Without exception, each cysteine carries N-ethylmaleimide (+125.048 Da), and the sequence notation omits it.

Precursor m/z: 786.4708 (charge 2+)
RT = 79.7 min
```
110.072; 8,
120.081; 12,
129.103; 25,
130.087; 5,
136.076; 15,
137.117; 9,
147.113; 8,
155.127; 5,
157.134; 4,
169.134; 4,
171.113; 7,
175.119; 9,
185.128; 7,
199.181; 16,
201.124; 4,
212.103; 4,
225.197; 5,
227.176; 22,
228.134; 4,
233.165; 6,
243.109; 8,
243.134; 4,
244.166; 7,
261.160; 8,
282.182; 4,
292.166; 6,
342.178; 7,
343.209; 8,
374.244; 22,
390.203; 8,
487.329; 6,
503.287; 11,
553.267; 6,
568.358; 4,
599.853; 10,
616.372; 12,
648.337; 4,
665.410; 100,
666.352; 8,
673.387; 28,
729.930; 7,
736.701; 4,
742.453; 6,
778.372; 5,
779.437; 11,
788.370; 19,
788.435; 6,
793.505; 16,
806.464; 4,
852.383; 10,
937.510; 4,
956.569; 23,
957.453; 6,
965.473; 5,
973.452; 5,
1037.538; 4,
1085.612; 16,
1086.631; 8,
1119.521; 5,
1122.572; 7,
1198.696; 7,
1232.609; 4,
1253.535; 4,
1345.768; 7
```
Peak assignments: 175.119 y1 +R, 343.209 y3 +PA, 568.358 y5 +PK, 665.410 y6 +P, 793.505 y7 +K, 956.569 y8 +Y, 1085.612 y9 +E, 1198.696 y10 +L, 599.853 y10++, 1345.768 y11 +F, 673.387 y11++, 729.930 y12++ +I, 227.176 b2 +II, 374.244 b3 +F, 487.329 b4 +L, 616.372 b5 +E, 779.437 b6 +Y, 199.181 a2, 233.165 internal IF-CO, 243.134 internal LE, 261.160 internal IF, 292.166 internal YK, 390.203 internal FLE, 503.287 internal IFLE, 553.267 internal FLEY, 120.081 imm. F, 136.076 imm. Y
Leading candidate: IIFLEYKPPKPAR 0.99
Calculated monoisotopic mass: 1570.9235 Da
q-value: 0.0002
Taxon: Drosophila melanogaster
Order taken from the database: P9-K10, P11-A12

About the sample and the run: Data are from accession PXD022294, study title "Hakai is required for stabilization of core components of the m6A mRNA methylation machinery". Sample: Drosophila melanogaster. Sample details: strain: S2R+; material: cells; silac mix: Hakai knockdown (heavy) vs lacZ control knockdown (light), forward. The sample was digested using trypsin. The peptide ions were fragmented by HCD; the mass spectrometer was Q Exactive Plus.